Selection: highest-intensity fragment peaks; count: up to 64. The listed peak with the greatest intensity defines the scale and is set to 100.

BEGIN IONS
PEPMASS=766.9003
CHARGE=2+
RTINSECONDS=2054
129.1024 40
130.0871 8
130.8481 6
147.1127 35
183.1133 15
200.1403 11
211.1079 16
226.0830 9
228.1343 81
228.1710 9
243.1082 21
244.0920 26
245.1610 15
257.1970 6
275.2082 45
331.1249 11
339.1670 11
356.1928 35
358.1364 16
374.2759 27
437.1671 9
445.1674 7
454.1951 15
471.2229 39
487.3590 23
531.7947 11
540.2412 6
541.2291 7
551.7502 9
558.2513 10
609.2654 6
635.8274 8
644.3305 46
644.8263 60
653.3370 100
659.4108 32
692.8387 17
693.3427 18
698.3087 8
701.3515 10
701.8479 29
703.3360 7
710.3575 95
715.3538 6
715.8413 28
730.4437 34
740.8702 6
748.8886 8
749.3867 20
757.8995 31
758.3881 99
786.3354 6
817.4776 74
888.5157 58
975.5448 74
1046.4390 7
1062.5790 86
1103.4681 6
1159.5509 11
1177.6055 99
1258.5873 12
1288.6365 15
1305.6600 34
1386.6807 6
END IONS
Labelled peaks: 653.3370 is y13 2+ | 758.3881 is prec-NH3 2+ | 1177.6055 is y12 | 710.3575 is y14 2+ | 1062.5790 is y11 | 228.1343 is b2 | 975.5448 is y10 | 817.4776 is y8 | 644.8263 is y13-NH3 2+ | 888.5157 is y9 | 644.3305 is y13-H2O 2+ | 275.2082 is y2 | 129.1024 is y1-H2O | 471.2229 is b4 | 356.1928 is b3 | 147.1127 is y1 | 730.4437 is y7 | 1305.6600 is y13 | 659.4108 is y6 | 757.8995 is prec-H2O 2+ | 701.8479 is y14-NH3 2+ | 374.2759 is y3 | 244.0920 is internal QD | 487.3590 is y4 | 243.1082 is internal NQ | 358.1364 is internal NQD | 211.1079 is b2-NH3 | 454.1951 is b4-NH3 | 1288.6365 is y13-NH3 | 1258.5873 is b13 | 200.1403 is a2 | 339.1670 is b3-NH3 | 331.1249 is internal QDS | 531.7947 is y11 2+ | 558.2513 is b5 | 701.3515 is y14-H2O 2+ | 228.1710 is internal VK | 130.0871 is y1-NH3 | 698.3087 is b7-H2O | 445.1674 is internal NQDS | 1046.4390 is b11 | 541.2291 is b5-NH3 | 1386.6807 is b14 | 257.1970 is y2-H2O | 540.2412 is b5-H2O
Top candidate: LNQDSSASAGDIVKK (confidence 99%)
Mods: none
Theoretical neutral mass: 1531.7842 Da
Mass error: +1.2 ppm
Intensity explained: 88%
Backbone bonds with an ion: 13 of 14
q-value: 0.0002
Protein match: Mitochondrial carrier protein (WBGene00304347, A0A8R1V4N9)
Protein positions: 278-292

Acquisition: Species in the dataset: Caenorhabditis briggsae and Pristionchus pacificus. Recorded for this sample: material: whole animals (gravid adults); genotype: wild type; treatment: IgG control (rabbit IgG); time: adult; extract: immunoprecipitation. The digesting enzyme was trypsin. Mass spectrometer Q Exactive Plus, fragmentation HCD.